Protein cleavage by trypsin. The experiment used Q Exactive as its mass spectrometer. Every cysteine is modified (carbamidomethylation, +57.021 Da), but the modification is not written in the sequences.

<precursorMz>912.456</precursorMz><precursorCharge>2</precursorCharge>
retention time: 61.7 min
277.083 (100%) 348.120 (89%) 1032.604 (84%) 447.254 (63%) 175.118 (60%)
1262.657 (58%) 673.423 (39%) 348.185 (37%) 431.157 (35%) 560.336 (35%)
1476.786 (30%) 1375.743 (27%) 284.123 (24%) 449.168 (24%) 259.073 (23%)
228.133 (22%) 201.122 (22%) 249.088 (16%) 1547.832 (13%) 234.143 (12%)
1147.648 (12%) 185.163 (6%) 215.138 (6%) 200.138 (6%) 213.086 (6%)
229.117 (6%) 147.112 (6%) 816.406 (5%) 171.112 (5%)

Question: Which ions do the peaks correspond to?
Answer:
- y1 +K, 147.112
- y2 +S, 234.143
- y3 +N, 348.185
- y4 +V, 447.254
- y5 +I, 560.336
- y6 +L, 673.423
- y9 +PYV, 1032.604
- y11 +DD, 1262.657
- y12 +L, 1375.743
- y13 +T, 1476.786
- y14 +A, 1547.832
- b2 +M(+15.99)E, 277.083
- b3 +A, 348.120
- b4 +T, 449.168
- b2-64, 213.086
- b2-18, 259.073
- b3-64, 284.123
- b4-18, 431.157
- a2, 249.088
- internal LD-28, 201.122
- internal TL, 215.138
- internal LD, 229.117

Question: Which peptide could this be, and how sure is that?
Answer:
* M(+15.99)EATLDDPYVLIVNSK, probability 99%

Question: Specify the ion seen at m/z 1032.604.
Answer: The signal at m/z 1032.604 is annotated y9: the last 9 residues (PYVLIVNSK), charge 1+.

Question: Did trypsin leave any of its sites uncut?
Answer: No, none.